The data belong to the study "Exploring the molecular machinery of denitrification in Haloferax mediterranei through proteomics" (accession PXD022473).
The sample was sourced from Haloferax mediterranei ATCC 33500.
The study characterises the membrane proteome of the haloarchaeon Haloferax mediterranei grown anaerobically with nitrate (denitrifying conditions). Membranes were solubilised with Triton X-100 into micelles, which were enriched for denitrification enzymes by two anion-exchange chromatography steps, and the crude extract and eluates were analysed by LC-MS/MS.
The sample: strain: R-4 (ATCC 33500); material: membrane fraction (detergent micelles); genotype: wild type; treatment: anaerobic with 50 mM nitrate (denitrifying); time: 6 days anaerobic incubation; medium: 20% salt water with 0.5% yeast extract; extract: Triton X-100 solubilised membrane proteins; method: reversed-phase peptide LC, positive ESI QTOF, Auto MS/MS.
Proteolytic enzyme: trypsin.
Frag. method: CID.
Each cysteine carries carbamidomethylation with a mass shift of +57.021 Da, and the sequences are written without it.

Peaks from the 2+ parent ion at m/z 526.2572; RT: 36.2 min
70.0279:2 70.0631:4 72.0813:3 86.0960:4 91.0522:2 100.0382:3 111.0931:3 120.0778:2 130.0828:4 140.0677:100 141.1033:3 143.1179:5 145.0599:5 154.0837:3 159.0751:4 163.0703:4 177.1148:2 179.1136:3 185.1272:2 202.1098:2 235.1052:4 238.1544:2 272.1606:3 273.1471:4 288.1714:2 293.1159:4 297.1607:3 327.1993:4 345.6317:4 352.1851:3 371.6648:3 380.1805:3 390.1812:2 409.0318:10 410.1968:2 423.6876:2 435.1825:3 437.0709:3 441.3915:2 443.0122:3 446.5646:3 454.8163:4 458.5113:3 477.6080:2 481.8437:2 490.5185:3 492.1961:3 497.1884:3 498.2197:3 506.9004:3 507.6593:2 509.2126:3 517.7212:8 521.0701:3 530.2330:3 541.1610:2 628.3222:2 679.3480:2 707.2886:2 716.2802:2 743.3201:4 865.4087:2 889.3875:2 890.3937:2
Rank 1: SVDETLEMK (about even, 60%)
Assigned peaks:
ion	m/z
y7	865.4087
imm. V	72.0813
imm. L/I	86.0960